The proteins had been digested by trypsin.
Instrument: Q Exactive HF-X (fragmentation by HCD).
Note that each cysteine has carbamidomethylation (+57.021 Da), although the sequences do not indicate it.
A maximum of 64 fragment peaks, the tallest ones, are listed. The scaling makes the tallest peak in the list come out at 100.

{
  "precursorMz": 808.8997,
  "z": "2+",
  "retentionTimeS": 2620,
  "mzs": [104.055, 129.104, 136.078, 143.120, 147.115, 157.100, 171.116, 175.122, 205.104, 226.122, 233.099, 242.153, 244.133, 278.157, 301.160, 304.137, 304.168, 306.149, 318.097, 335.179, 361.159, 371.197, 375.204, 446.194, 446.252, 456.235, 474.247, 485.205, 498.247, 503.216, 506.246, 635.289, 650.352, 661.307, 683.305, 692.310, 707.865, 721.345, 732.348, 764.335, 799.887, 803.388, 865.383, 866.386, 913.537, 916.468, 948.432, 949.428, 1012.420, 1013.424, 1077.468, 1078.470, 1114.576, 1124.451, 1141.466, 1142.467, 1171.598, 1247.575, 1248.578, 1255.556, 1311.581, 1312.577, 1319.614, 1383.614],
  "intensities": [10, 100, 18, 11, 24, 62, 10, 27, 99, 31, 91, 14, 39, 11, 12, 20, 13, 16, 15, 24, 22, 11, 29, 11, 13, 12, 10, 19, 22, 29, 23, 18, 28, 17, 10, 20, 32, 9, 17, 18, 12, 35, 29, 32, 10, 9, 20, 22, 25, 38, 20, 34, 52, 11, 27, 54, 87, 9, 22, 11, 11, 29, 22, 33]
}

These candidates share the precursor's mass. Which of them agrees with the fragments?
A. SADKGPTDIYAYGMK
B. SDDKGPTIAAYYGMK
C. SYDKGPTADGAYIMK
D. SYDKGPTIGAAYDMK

B = SDDKGPTIAAYYGMK. Matched b and y ion counts: 5 for A, 15 for B, 2 for C and 2 for D.

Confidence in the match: 99%
Peak assignments: 129.104 = y1-H2O, 1171.598 = y11, 1114.576 = y10, 803.388 = y7, 707.865 = y13^2, 503.216 = b5, 650.352 = y12^2, 147.115 = y1, 335.179 = y3, 498.247 = y4, 485.205 = b5-H2O, 136.078 = Y immonium, 661.307 = y5, 732.348 = y6, 306.149 = AAY internal, 318.097 = b3, 799.887 = precursor-H2O^2, 278.157 = y2, 446.194 = b4, 683.305 = b7-H2O, 104.055 = M immonium, 916.468 = y8